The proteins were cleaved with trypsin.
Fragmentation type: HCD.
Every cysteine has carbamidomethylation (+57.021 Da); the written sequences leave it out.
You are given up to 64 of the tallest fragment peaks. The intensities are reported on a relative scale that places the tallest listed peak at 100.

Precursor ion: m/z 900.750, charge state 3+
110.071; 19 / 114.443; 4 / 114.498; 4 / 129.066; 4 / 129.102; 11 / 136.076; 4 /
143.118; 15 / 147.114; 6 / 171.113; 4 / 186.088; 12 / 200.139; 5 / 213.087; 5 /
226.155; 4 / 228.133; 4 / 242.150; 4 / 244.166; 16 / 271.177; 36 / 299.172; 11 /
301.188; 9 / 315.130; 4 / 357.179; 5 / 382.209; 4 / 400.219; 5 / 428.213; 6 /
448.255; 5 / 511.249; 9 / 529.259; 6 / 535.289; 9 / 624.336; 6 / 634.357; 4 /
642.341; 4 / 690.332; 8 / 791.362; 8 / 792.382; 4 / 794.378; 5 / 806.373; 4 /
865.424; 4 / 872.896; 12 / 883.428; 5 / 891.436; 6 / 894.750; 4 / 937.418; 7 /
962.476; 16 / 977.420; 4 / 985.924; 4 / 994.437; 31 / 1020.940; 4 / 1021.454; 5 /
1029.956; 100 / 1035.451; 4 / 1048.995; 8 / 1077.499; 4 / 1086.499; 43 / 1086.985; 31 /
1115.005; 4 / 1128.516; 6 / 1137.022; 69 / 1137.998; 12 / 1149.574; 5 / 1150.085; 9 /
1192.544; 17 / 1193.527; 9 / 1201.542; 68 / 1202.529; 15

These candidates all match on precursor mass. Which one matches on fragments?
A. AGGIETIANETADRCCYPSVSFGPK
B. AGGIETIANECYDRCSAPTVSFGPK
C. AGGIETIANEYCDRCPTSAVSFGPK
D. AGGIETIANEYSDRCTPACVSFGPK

Candidate D, AGGIETIANEYSDRCTPACVSFGPK. Number of matched b and y ions: 19 for A, 19 for B, 20 for C and 23 for D.

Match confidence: 99%
Peak labels: 129.066 = b2; 129.102 = y1-18; 136.076 = imm Y; 143.118 = int GI-28; 147.114 = y1; 171.113 = int GI; 186.088 = b3; 226.155 = y2-18; 228.133 = int GGI; 244.166 = y2; 271.177 = a4; 299.172 = b4; 301.188 = y3; 315.130 = int ANE; 357.179 = int GGIE; 400.219 = a5; 428.213 = b5; 448.255 = y4; 511.249 = b6-18; 529.259 = b6; 535.289 = y5; 624.336 = b7-18; 634.357 = y6; 642.341 = b7; 690.332 = y12^2; 791.362 = y14^2; 865.424 = y8; 872.896 = y15^2; 894.750 = prec-18^3; 937.418 = y16^2; 962.476 = y9; 985.924 = y17-17^2; 994.437 = y17^2; 1020.940 = y18-18^2; 1029.956 = y18^2; 1077.499 = y19-18^2; 1086.499 = y19^2; 1128.516 = y20-17^2; 1137.022 = y20^2; 1192.544 = y21-18^2; 1201.542 = y21^2